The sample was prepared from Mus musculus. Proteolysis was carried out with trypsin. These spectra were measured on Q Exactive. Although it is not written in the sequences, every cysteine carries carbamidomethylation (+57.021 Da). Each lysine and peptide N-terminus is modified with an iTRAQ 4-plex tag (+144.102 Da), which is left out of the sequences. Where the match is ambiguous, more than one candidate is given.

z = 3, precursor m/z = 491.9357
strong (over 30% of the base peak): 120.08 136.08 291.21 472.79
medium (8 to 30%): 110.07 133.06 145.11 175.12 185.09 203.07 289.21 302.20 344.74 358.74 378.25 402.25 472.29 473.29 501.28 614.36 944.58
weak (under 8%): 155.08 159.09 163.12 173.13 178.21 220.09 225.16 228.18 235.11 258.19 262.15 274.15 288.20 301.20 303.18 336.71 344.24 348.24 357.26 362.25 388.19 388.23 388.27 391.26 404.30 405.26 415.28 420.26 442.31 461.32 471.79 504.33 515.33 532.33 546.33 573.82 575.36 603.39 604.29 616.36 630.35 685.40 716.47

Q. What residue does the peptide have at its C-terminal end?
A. Asparagine (N)

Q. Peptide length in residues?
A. It has 9 residues.

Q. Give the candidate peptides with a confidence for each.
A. KWILDFYSN
Reliability: very strong

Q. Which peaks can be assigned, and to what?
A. imm(F) = 120.08; y1 = 133.06; imm(Y) = 136.08; whole tag = 145.11; imm(W) = 159.09; y2-NH3 = 203.07; y2 = 220.09; b2++ = 302.20; b3++ = 358.74; b4++ = 415.28; b5++ = 472.79; b6++ = 546.33; b2 = 603.39; b3 = 716.47; b5 = 944.58

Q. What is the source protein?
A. Lysosomal Pro-X carboxypeptidase (Prcp, Q7TMR0), residues 481 to 489.